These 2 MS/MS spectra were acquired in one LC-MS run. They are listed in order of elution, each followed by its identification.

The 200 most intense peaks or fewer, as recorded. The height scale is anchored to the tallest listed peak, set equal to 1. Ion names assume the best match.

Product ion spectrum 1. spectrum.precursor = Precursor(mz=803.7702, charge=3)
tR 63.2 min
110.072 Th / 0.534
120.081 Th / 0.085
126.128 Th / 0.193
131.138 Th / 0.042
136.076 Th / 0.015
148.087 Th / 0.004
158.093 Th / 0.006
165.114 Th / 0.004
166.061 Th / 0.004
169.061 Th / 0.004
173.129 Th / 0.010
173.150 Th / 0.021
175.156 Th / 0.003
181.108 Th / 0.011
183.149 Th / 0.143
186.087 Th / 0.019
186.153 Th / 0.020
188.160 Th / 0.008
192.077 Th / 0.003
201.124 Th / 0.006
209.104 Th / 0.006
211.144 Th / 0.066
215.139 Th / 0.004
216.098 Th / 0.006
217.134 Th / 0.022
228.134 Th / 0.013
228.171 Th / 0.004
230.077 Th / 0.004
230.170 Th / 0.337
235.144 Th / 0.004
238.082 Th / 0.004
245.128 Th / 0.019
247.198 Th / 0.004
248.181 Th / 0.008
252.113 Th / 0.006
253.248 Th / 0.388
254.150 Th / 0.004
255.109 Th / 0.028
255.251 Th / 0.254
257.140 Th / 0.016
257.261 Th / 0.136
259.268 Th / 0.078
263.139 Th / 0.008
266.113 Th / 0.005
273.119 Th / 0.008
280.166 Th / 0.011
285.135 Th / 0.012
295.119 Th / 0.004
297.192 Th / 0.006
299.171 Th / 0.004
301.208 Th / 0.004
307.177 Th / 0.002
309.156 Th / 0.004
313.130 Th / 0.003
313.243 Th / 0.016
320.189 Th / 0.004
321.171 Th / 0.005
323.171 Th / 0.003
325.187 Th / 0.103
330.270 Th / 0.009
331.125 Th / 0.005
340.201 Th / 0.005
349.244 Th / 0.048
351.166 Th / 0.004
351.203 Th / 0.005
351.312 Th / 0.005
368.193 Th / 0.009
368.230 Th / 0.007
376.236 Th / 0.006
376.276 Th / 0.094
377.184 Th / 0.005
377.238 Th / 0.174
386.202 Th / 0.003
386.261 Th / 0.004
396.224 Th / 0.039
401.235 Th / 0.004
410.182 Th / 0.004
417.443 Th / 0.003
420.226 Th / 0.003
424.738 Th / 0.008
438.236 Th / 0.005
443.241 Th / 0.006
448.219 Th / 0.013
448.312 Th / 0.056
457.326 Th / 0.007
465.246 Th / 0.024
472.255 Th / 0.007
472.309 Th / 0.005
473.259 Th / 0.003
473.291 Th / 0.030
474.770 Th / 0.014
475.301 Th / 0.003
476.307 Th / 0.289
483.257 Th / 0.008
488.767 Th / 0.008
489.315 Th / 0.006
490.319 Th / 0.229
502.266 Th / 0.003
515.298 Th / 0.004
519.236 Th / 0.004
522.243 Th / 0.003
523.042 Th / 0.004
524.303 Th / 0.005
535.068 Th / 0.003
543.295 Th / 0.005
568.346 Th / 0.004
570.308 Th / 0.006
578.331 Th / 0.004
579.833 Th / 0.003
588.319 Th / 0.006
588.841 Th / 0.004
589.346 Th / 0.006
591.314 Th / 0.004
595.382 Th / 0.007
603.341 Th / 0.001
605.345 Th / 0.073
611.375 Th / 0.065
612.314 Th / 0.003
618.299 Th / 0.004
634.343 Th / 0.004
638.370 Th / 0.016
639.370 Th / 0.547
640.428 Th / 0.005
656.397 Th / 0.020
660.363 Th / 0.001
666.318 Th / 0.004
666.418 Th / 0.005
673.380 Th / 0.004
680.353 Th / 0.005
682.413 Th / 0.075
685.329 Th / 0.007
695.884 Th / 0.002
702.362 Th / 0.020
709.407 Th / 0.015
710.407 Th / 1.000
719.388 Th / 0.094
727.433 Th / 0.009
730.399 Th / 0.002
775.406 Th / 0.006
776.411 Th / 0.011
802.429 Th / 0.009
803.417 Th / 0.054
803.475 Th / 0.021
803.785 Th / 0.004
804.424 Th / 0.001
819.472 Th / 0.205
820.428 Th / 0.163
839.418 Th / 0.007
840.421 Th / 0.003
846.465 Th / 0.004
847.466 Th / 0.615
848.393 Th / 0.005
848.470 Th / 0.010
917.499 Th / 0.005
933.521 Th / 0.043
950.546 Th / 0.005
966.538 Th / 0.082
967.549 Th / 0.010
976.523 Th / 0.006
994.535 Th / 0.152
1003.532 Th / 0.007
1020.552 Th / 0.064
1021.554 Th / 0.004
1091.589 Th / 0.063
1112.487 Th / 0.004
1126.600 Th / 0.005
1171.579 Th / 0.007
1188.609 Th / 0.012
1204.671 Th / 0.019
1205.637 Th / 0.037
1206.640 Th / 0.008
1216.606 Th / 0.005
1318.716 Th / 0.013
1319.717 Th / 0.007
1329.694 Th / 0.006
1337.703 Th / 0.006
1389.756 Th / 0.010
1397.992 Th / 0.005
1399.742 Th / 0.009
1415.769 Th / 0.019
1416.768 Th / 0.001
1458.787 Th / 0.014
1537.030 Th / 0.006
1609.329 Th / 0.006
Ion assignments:
- y1, 376.276
- y2, 490.319
- y3, 605.345
- y4, 719.388
- y5, 820.428
- y6, 933.521
- y7, 1020.552
- y9, 1205.637
- y11, 1415.769
- b1, 377.238
- b2, 476.307
- b3, 639.370
- b4, 710.407
- b5, 847.466
- b6, 994.535
- b7, 1091.589
- b8, 1204.671
- b9, 1318.716
- b10, 1389.756
- y2-H2O, 472.309
- y2-NH3, 473.291
- y3-NH3, 588.319
- y4-NH3, 702.362
- y7-NH3, 1003.532
- y7-NH3^2, 502.266
- y9-NH3, 1188.609
- b6-H2O, 976.523
- b6-H2O^2, 488.767
- a1, 349.244
- a2, 448.312
- a3, 611.375
- a4, 682.413
- a5, 819.472
- a6, 966.538
- int(NA-CO), 158.093
- int(SI-CO), 173.129
- int(AH-CO), 181.108
- int(PI-CO), 183.149
- int(NA), 186.087
- int(SI), 201.124
- int(AH), 209.104
- int(PI), 211.144
- int(IT), 215.139
- int(TN), 216.098
- int(FP-CO), 217.134
- int(IN), 228.134
- int(ND), 230.077
- int(VY-CO), 235.144
- int(FP), 245.128
- int(NAS-H2O), 255.109
- int(HF-CO), 257.140
- int(VY), 263.139
- int(NAS), 273.119
- int(HF), 285.135
- int(INA), 299.171
- int(PIN), 325.187
- int(TND), 331.125
- int(INAS), 386.202
- int(PINA), 396.224
- int(FPIN), 472.255
- int(PINAS), 483.257
- int(YAHF), 519.236
- immonium H, 110.072
- immonium F, 120.081
- immonium Y, 136.076
- intact tag, 230.170
- reporter, 126.128
- reporter, 131.138
- int(FPIN) iso1, 473.259
- b5 iso1, 848.470
- a6 iso1, 967.549
- y7 iso1, 1021.554
- y9 iso1, 1206.640
- b9 iso1, 1319.717
- y11 iso1, 1416.768
Peptide call: [+229.1629]-FVYAHFPINASITNDNK[+229.1629]
Confidence in the match: very strong, 99%
Alternatives: nothing close
Calculated mass: 2408.2894 Da | Precursor mass error: -0.3 ppm | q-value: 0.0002 | Taxon: Pisum sativum | Order not fixed by the main ion series: none

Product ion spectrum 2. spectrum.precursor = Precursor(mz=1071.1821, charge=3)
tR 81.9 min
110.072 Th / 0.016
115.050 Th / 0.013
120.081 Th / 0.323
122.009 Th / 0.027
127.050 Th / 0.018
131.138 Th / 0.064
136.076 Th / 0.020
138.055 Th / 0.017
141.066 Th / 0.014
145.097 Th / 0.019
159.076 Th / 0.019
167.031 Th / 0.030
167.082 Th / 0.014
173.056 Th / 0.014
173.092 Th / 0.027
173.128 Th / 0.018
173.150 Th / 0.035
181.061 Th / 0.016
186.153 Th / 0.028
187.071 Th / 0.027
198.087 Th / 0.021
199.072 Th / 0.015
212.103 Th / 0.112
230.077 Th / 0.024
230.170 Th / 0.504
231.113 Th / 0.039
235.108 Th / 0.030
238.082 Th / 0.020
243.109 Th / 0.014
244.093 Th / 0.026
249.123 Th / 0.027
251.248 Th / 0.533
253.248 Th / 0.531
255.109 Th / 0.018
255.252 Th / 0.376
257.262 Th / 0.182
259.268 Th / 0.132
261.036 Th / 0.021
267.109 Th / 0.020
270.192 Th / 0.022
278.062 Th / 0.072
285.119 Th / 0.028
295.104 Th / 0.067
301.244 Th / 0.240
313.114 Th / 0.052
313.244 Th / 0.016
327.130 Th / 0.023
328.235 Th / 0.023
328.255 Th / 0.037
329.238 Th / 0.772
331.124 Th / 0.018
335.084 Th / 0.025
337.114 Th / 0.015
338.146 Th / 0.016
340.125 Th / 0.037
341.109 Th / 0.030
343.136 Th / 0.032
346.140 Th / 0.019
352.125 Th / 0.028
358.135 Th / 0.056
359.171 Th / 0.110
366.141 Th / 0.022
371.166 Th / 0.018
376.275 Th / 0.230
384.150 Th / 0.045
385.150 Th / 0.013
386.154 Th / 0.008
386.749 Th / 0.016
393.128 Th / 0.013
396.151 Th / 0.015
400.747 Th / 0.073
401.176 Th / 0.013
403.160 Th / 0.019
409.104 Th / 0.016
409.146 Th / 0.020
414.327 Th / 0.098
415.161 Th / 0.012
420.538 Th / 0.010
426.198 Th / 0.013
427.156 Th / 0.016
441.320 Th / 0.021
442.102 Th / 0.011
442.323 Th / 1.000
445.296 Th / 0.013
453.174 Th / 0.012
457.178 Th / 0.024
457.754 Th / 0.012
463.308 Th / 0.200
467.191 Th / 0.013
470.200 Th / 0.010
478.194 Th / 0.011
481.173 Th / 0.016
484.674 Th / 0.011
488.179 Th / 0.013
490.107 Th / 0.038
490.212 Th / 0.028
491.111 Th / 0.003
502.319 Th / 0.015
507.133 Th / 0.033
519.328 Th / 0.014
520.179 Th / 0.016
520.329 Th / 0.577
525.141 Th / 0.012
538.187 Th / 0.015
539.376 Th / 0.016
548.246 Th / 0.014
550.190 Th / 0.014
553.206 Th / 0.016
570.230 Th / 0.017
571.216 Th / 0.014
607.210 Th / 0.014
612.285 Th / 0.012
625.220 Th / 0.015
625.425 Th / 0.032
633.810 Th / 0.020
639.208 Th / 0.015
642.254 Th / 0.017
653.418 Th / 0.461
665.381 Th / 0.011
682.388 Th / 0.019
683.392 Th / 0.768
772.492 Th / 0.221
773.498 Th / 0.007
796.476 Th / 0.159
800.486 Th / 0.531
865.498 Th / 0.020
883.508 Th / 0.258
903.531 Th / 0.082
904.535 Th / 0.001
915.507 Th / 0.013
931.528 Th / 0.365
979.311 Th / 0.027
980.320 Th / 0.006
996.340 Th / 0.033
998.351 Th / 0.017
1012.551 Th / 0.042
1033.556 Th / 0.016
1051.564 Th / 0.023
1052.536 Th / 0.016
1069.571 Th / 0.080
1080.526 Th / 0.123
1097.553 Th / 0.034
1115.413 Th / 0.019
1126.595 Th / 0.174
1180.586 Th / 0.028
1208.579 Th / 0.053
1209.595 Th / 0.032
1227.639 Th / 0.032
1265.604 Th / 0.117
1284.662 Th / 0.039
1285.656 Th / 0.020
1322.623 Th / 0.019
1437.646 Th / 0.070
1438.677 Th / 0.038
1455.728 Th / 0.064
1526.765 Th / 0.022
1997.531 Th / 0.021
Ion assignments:
- y1, 376.275
- y2, 463.308
- y3, 520.329
- y4, 683.392
- y5, 796.476
- y6, 883.508
- y7, 1012.551
- y8, 1069.571
- y9, 1126.595
- y10, 1227.639
- y11, 1284.662
- y13, 1455.728
- y14, 1526.765
- b1, 329.238
- b2, 442.323
- b3, 539.376
- b4, 653.418
- b5, 800.486
- b6, 931.528
- b7, 1080.526
- b8, 1208.579
- b9, 1265.604
- b10, 1322.623
- b11, 1437.646
- y2-H2O, 445.296
- y3-H2O, 502.319
- y4-H2O, 665.381
- y6-H2O, 865.498
- y8-H2O, 1051.564
- a1, 301.244
- a2, 414.327
- a4, 625.425
- a5, 772.492
- a6, 903.531
- a7, 1052.536
- a8, 1180.586
- int(GG), 115.050
- int(GT-H2O), 141.066
- int(TA-CO), 145.097
- int(GT), 159.076
- int(GD), 173.056
- int(TA), 173.092
- int(GE), 187.071
- int(PN), 212.103
- int(GGD), 230.077
- int(FT-H2O), 231.113
- int(QGG), 243.109
- int(GGE), 244.093
- int(FT), 249.123
- int(C[+45.9877]Q), 278.062
- int(GGES), 331.124
- int(C[+45.9877]QG), 335.084
- int(QGGD), 358.135
- int(PNF), 359.171
- int(MC[+45.9877]Q), 409.104
- int(PNFM), 490.212
- int(PNFMC[+45.9877]), 639.208
- immonium F, 120.081
- immonium Y, 136.076
- intact tag, 230.170
- reporter, 131.138
- a5 iso1, 773.498
- a6 iso1, 904.535
- y11 iso1, 1285.656
Peptide call: [+229.1629]-VIPNFMC[+45.9877]QGGDFTAGNGTGGESIYGSK[+229.1629]
Confidence in the match: strong, 90%
Alternatives: nothing close
Taxon: Pisum sativum

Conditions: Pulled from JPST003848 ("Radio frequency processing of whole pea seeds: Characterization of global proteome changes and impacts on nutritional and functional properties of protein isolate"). Origin (species): Lathyrus oleraceus subsp. oleraceus. Conditions of this sample: material: seed protein isolate. Proteins were proteolysed with trypsin. Measurements were performed with Q Exactive as the instrument.